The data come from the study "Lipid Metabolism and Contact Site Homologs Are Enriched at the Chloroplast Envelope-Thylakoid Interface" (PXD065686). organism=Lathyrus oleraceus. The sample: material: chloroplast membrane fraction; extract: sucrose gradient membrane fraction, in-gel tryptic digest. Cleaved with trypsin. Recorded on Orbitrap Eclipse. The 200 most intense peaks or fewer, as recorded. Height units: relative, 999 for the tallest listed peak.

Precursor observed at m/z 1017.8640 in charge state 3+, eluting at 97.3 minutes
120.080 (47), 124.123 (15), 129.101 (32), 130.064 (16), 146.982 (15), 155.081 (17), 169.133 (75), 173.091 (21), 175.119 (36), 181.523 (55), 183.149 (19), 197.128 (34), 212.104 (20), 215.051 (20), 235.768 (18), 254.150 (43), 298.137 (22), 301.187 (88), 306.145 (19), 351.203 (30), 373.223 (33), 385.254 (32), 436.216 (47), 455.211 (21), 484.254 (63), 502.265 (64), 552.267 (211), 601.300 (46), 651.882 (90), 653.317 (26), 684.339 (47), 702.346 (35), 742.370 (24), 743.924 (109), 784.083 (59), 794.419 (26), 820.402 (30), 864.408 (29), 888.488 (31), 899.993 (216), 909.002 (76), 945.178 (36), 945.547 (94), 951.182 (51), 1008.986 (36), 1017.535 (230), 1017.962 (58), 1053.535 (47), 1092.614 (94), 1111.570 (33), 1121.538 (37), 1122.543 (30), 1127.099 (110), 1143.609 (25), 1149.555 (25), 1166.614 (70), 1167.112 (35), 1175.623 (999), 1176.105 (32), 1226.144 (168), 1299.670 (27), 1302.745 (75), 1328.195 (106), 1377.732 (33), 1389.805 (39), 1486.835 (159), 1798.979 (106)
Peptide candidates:
#1 EAPVGFTPPELDPNTPSPIFGGSTGGLLRK [90%]
Monoisotopic mass: 3050.5713 Da
Mass error: -0.4 ppm
Source protein: Photosystem I reaction center subunit II, chloroplastic (KIW84_046436, A0A9D4XR09)
Peak identities: 120.08 = imm F | 129.10 = y1-H2O+ | 169.13 = int. PV-CO | 173.09 = a2+ | 197.13 = int. PV | 212.10 = int. PN | 254.15 = int. PVG | 298.14 = b3+ | 306.15 = int. GFT | 436.22 = b5-H2O+ | 455.21 = int. PELD | 502.27 = int. PVGFT | 552.27 = int. PPELD | 601.30 = b6+ | 651.88 = y13++ | 684.34 = b7-H2O+ | 702.35 = b7+ | 743.92 = y15++ | 899.99 = y18++ | 945.55 = y10+ | 1092.61 = y11+ | 1127.10 = y22++ | 1166.61 = y23-H2O++ | 1167.11 = y23-H2O++ isotope | 1175.62 = y23++ | 1226.14 = y24++ | 1299.67 = y25++ | 1302.75 = y13+ | 1328.20 = y26++ | 1377.73 = y27++ | 1486.84 = y15+ | 1798.98 = y18+